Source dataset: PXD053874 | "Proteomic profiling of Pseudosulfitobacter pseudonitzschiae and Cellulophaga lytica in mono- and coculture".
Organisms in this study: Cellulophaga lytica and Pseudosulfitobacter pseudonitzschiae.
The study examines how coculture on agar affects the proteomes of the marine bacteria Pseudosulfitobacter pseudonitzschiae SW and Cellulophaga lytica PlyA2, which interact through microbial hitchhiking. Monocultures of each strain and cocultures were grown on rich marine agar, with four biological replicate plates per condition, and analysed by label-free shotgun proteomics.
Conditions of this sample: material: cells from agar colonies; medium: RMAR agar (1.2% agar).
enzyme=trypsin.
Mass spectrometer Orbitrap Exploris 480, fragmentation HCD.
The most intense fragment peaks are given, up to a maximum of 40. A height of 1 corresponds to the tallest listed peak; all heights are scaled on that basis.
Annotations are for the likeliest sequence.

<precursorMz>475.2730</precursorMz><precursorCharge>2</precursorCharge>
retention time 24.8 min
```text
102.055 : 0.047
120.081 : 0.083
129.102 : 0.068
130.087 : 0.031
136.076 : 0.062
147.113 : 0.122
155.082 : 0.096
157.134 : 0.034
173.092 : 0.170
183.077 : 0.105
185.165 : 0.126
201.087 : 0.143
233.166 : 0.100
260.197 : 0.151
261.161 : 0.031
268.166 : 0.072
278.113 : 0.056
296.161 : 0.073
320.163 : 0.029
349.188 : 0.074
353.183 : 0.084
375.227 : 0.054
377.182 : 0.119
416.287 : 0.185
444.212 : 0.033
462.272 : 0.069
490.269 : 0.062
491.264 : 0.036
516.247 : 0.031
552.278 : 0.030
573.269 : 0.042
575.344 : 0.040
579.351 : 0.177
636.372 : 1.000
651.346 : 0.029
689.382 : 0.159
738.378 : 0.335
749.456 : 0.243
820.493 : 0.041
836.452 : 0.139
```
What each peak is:
| m/z | ion |
|---|---|
| 102.055 | a(1) |
| 129.102 | y(1)-H2O |
| 130.087 | y(1)-NH3 |
| 136.076 | imm. Y |
| 147.113 | y(1) |
| 173.092 | a(2) |
| 183.077 | b(2)-H2O |
| 201.087 | b(2) |
| 260.197 | y(2) |
| 278.113 | internal-GYG |
| 296.161 | b(3)-H2O |
| 320.163 | internal-YGV |
| 353.183 | b(4)-H2O |
| 377.182 | internal-GYGV |
| 416.287 | y(4) |
| 516.247 | b(5)-H2O |
| 573.269 | b(6)-H2O |
| 579.351 | y(5) |
| 636.372 | y(6) |
| 749.456 | y(7) |
| 820.493 | y(8) |
Peptide call: EAIGYGVIK
Probability correct: 99%
Molecular formula: C44H72N10O13
Precursor mass error: +3.6 ppm
Explained intensity: 65%
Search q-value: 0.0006
From protein: Fructose-bisphosphate aldolase (Celly_0650, F0RB83)
Protein positions: 273-281
Species: Cellulophaga lytica